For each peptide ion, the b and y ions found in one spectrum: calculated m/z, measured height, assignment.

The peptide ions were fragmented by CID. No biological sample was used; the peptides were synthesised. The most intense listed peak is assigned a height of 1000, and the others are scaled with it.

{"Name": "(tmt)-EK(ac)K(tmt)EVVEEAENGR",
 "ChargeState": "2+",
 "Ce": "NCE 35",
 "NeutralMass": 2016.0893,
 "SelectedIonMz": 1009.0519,
 "mz_array": [346.1833, 359.2128, 475.2259, 501.7462, 529.3184, 546.2631, 607.3815, 671.9028, 675.3057, 736.4241, 744.8964, 771.9426, 804.3483, 829.9492, 836.4639, 886.5762, 893.4854, 903.4166, 921.9961, 1002.4850, 1015.6188, 1114.6873, 1131.5277, 1213.7556, 1342.7982, 1471.8408, 1488.7855, 1542.8779, 1658.8911, 1671.9205, 1785.9635, 1842.9850],
 "intensity_array": [150, 50, 40, 20, 130, 420, 110, 200, 360, 210, 130, 210, 200, 1000, 190, 250, 220, 230, 260, 30, 270, 330, 210, 250, 400, 370, 130, 70, 130, 210, 40, 180],
 "ion": ["y3", "b1", "y4", "y9^2+", "b2", "y5", "b6^2+", "b7^2+", "y6", "b8^2+", "y11^2+", "b9^2+", "y7", "y12^2+", "b10^2+", "b3", "b11^2+", "y8", "b12^2+", "y9", "b4", "b5", "y10", "b6", "b7", "b8", "y11", "b9", "y12", "b10", "b11", "b12"]}

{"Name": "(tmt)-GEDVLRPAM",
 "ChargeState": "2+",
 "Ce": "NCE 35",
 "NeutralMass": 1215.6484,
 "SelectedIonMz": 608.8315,
 "mz_array": [318.1482, 416.2343, 450.2610, 531.2612, 534.3060, 587.3334, 630.3297, 686.4018, 743.4137, 801.4287],
 "intensity_array": [10, 10, 70, 90, 20, 1000, 20, 90, 20, 40],
 "ion": ["y3", "b2", "b6^2+", "b3", "b8^2+", "y5", "b4", "y6", "b5", "y7"]}

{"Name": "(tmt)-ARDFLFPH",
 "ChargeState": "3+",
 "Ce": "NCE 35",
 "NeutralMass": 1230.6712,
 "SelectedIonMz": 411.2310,
 "mz_array": [156.0768, 229.1579, 253.1295, 286.6713, 360.2055, 400.1979, 416.7476, 466.2429, 490.2818, 538.8082, 660.3504, 832.4879, 979.5563],
 "intensity_array": [80, 10, 40, 110, 40, 10, 120, 20, 1000, 280, 10, 10, 10],
 "ion": ["y1", "b2^2+", "y2", "b3^2+", "b4^2+", "y3", "b5^2+", "y7^2+", "b6^2+", "b7^2+", "y5", "b5", "b6"]}

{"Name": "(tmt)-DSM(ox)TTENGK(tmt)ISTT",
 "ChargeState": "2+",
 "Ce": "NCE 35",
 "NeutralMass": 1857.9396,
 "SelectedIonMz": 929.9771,
 "mz_array": [345.1971, 432.2292, 579.2646, 680.3123, 714.3661, 719.8660, 776.4081, 778.4872, 781.3599, 819.9241, 835.5087, 870.4479, 910.4025, 949.5516, 1024.4454, 1078.5941, 1081.4669, 1179.6418, 1280.6896, 1427.7250, 1514.7570, 1638.8409],
 "intensity_array": [539, 212, 192, 77, 38, 923, 1000, 231, 96, 692, 423, 923, 346, 731, 135, 269, 58, 365, 308, 58, 385, 154],
 "ion": ["b1", "b2", "b3", "b4", "y11^2+", "b9^2+", "b10^2+", "y5", "b5", "b11^2+", "y6", "b12^2+", "b6", "y7", "b7", "y8", "b8", "y9", "y10", "y11", "y12", "b11"]}

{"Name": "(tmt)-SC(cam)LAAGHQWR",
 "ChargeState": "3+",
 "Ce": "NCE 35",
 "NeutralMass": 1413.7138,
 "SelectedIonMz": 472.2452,
 "mz_array": [175.1190, 245.1321, 313.6615, 317.2022, 342.1722, 361.1983, 377.6908, 413.2094, 463.7394, 477.2329, 489.2568, 527.7687, 549.7667, 590.3170, 620.8083, 626.3157, 661.3541, 683.3372, 732.3912, 754.3743, 789.4127, 825.4114],
 "intensity_array": [244, 12, 305, 37, 195, 183, 244, 134, 1000, 244, 342, 219, 24, 366, 390, 219, 305, 329, 122, 281, 207, 61],
 "ion": ["y1", "y3^2+", "y4^2+", "b1", "y5^2+", "y2", "y6^2+", "y7^2+", "b7^2+", "b2", "y3", "b8^2+", "y9^2+", "b3", "b9^2+", "y4", "b4", "y5", "b5", "y6", "b6", "y7"]}

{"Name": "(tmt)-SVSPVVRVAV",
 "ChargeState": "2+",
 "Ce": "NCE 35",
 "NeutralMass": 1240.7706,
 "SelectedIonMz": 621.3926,
 "mz_array": [189.1234, 317.2022, 370.2449, 416.2707, 444.2929, 463.2951, 477.8003, 503.3027, 527.3345, 543.3613, 562.8531, 600.3555, 642.4297, 699.4238, 739.4825, 798.4922, 826.5145, 925.5829],
 "intensity_array": [20, 280, 20, 240, 70, 120, 1000, 420, 260, 70, 550, 10, 20, 840, 550, 280, 670, 360],
 "ion": ["y2", "b1", "y7^2+", "b2", "y4", "y9^2+", "b7^2+", "b3", "b8^2+", "y5", "b9^2+", "b4", "y6", "b5", "y7", "b6", "y8", "y9"]}

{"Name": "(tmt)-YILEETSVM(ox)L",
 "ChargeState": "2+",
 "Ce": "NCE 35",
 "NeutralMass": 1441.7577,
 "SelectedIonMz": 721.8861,
 "mz_array": [279.1373, 378.2057, 393.2336, 465.2378, 506.3176, 566.2854, 619.4017, 695.3280, 748.4443, 824.3706, 877.4869, 937.4547, 978.5345, 1065.5665, 1164.6350],
 "intensity_array": [508, 60, 15, 75, 45, 90, 90, 75, 75, 30, 149, 30, 209, 179, 1000],
 "ion": ["y2", "y3", "b1", "y4", "b2", "y5", "b3", "y6", "b4", "y7", "b5", "y8", "b6", "b7", "b8"]}

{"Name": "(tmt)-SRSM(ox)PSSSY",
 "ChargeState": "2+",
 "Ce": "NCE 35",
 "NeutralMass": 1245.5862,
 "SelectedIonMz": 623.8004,
 "mz_array": [182.0812, 269.1132, 317.2022, 354.1890, 356.1452, 402.7154, 443.1772, 446.2314, 473.3033, 489.7474, 533.2634, 540.2300, 560.3354, 687.2654, 707.3708, 891.4556, 930.3986, 978.4876, 1065.5197],
 "intensity_array": [56, 222, 56, 167, 83, 28, 56, 222, 167, 306, 1000, 750, 167, 56, 500, 83, 28, 56, 28],
 "ion": ["y1", "y2", "b1", "b4^2+", "y3", "b5^2+", "y4", "b6^2+", "b2", "b7^2+", "b8^2+", "y5", "b3", "y6", "b4", "b6", "y8", "b7", "b8"]}

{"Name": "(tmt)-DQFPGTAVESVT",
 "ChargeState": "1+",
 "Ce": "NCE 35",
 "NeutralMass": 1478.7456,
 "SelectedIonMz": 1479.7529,
 "mz_array": [473.2557, 620.3242, 717.3769, 774.3984, 860.4360, 875.4460, 946.4832, 1007.5044, 1045.5516, 1135.5630, 1174.5941, 1261.6262, 1360.6946],
 "intensity_array": [229, 792, 62, 125, 292, 375, 646, 62, 760, 73, 1000, 771, 917],
 "ion": ["b2", "b3", "b4", "b5", "y9", "b6", "b7", "y10", "b8", "y11", "b9", "b10", "b11"]}

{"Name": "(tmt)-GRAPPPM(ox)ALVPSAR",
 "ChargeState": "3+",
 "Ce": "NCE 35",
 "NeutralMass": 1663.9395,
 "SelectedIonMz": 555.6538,
 "mz_array": [430.2408, 512.2840, 514.3299, 527.7893, 529.3093, 568.8260, 576.3157, 618.3602, 713.4304],
 "intensity_array": [500, 250, 250, 250, 500, 500, 250, 1000, 250],
 "ion": ["y4", "b8^2+", "b3", "y10^2+", "y5", "b9^2+", "y11^2+", "b10^2+", "y7"]}

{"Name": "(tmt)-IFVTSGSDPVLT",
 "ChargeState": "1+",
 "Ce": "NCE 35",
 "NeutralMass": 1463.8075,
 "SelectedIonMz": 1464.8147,
 "mz_array": [490.3227, 589.3911, 690.4388, 777.4708, 834.4922, 921.5243, 1036.5513, 1133.6040, 1232.6724, 1345.7565],
 "intensity_array": [40, 70, 60, 40, 40, 70, 1000, 20, 210, 290],
 "ion": ["b2", "b3", "b4", "b5", "b6", "b7", "b8", "b9", "b10", "b11"]}

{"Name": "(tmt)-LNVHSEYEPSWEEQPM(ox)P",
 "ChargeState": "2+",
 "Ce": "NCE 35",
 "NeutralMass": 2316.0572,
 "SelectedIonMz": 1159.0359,
 "mz_array": [360.1588, 457.2972, 488.2173, 556.3656, 601.3062, 617.2599, 649.8326, 693.4245, 746.3026, 780.4565, 786.3882, 850.9095, 909.4991, 915.4308, 932.3818, 979.4601, 987.9124, 1019.4139, 1027.9865, 1072.5625, 1101.5042, 1116.4667, 1201.6051, 1245.5093, 1298.6578, 1385.6898, 1408.5725, 1571.7692, 1624.6472, 1700.8118, 1761.7061, 1829.8544, 1957.9130, 1974.8174],
 "intensity_array": [210, 20, 30, 40, 10, 10, 10, 120, 20, 60, 20, 70, 120, 180, 40, 1000, 10, 80, 240, 200, 1000, 340, 1000, 40, 50, 60, 20, 140, 20, 170, 10, 190, 810, 10],
 "ion": ["y3", "b2", "y4", "b3", "b8^2+", "y5", "b9^2+", "b4", "y6", "b5", "b11^2+", "b12^2+", "b6", "b13^2+", "y7", "b14^2+", "y16^2+", "y8", "b15^2+", "b7", "b16^2+", "y9", "b8", "y10", "b9", "b10", "y11", "b11", "y13", "b12", "y14", "b13", "b14", "y16"]}

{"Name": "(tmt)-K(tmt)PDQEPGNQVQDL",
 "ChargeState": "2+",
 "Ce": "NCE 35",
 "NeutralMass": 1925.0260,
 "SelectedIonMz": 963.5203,
 "mz_array": [474.2558, 587.4281, 602.3144, 662.8667, 684.4809, 716.3574, 726.8960, 773.3788, 776.4302, 799.5078, 840.4595, 870.4316, 897.9730, 927.5664, 999.4742, 1056.6090, 1127.5327, 1153.6617, 1210.6832, 1324.7262, 1339.6124, 1452.7847, 1551.8531, 1679.9117],
 "intensity_array": [10, 280, 20, 60, 40, 20, 330, 20, 310, 560, 380, 410, 1000, 170, 20, 420, 150, 10, 40, 60, 170, 40, 40, 10],
 "ion": ["y4", "b1", "y5", "b8^2+", "b2", "y6", "b9^2+", "y7", "b10^2+", "b3", "b11^2+", "y8", "b12^2+", "b4", "y9", "b5", "y10", "b6", "b7", "b8", "y12", "b9", "b10", "b11"]}